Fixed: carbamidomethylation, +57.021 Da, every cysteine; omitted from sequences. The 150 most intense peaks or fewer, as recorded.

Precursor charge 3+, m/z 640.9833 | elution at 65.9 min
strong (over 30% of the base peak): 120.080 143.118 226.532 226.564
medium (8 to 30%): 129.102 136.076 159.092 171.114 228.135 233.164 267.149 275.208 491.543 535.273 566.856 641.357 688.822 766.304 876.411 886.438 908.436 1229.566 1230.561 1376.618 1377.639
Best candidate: GIGGLFFDDLSEEEHKK (prob. 90%)
PTMs: none; Bond coverage: 5 of 16
Identified fragments: 143.118 a2, 120.080 imm(F), 228.135 b3, 171.114 b2, 1230.561 y10 iso1, 688.822 y11^2+, 1229.566 y10, 129.102 y1-18, 267.149 b4-18, 275.208 y2

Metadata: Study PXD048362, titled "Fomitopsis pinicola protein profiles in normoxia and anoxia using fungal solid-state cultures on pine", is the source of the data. Taxon: Fomitopsis pinicola. Protein digestion was performed with trypsin. Measurements were performed with Orbitrap Exploris 480 as the instrument.